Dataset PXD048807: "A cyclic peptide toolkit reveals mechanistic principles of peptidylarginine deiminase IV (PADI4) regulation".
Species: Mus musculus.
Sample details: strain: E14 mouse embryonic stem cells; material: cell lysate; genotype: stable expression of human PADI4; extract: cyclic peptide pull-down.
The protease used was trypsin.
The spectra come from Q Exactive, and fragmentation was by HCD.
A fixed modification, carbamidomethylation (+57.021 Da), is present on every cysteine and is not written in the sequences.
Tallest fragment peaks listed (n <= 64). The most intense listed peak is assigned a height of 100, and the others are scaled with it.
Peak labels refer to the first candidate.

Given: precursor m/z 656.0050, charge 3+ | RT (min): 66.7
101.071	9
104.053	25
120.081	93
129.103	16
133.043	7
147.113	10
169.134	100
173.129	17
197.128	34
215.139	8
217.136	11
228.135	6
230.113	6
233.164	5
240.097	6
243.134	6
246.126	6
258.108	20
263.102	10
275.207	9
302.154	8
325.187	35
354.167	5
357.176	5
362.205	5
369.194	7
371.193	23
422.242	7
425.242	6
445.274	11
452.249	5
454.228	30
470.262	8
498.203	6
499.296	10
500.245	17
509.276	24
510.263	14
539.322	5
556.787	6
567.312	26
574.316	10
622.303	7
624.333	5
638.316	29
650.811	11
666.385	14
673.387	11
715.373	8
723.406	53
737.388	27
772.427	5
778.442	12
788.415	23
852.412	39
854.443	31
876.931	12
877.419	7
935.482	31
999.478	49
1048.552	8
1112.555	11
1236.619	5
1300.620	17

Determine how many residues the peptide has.
It has 17 residues.

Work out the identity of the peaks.
147.11 y1 +K, 275.21 y2 +K, 422.24 y3 +M(ox), 509.28 y4 +S, 638.32 y5 +E, 737.39 y6 +V, 369.19 y6++, 852.41 y7 +D, 999.48 y8 +F, 500.25 y8++, 1112.56 y9 +I, 556.79 y9++, 622.30 y10++ +M, 1300.62 y11 +G, 650.81 y11++, 197.13 b2 +PV, 325.19 b3 +Q, 454.23 b4 +E, 567.31 b5 +L, 666.39 b6 +V, 723.41 b7 +G, 854.44 b8 +M, 129.10 y1-H2O, 445.27 y4-CH4SO, 574.32 y5-CH4SO, 673.39 y6-CH4SO, 788.42 y7-CH4SO, 935.48 y8-CH4SO, 1236.62 y11-CH4SO, 876.93 y15-NH3++, 169.13 a2, 215.14 EL-CO internal, 228.14 VQ internal, 230.11 QE-CO internal, 240.10 QE-H2O internal, 243.13 EL internal, 258.11 QE internal, 263.10 FD internal, 302.15 GMI internal, 357.18 VQE internal, 371.19 QEL internal, 470.26 VQEL internal, 101.07 Q immonium, 104.05 M immonium, 120.08 F immonium

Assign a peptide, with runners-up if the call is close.
PVQELVGMIFDVESM(ox)KK (prob. 99%)

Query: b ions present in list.
b2, b3, b4, b5, b6, b7 and b8.

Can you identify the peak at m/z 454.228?
m/z 454.228: b4, the first 4 residues (PVQE), charge 1+.

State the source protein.
Poly [ADP-ribose] polymerase (Parp1, Q921K2), residues 668 to 684.